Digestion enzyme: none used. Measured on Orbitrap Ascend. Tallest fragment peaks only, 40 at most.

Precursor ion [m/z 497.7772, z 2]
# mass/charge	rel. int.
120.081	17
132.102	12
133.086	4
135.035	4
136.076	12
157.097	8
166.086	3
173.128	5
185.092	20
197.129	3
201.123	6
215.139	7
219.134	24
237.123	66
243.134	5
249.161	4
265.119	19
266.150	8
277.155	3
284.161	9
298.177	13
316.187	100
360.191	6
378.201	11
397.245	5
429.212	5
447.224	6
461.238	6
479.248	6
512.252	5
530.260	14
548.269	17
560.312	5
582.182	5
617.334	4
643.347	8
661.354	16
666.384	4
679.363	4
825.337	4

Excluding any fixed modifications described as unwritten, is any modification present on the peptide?
No, nothing to report.

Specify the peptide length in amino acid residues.
Length: 9 residues.

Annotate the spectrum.
y1 (132.102), y2 (219.134), y3 (316.187), b2 (265.119), b3 (378.201), b4 (479.248), b6 (679.363), y2-H2O (201.123), y3-H2O (298.177), b3-H2O (360.191), b4-H2O (461.238), b5-H2O (548.269), b6-H2O (661.354), a2 (237.123), int PS-CO (157.097), int PS (185.092), int LT-H2O (197.129), int LT (215.139), int YL-CO (249.161), int YL (277.155), immonium Y (136.076)

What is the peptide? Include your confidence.
TYLTSIPSL
Est. probability: 0.99
Alternative assignments: none in contention

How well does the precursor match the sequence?
The calculated m/z comes out at 497.7764, for an error of +1.6 ppm.

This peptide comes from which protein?
Guanine nucleotide exchange factor DBS (MCF2L, O15068), residues 116 to 124.

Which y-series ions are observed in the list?
y1, y2 and y3.

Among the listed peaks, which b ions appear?
b2, b3, b4 and b6.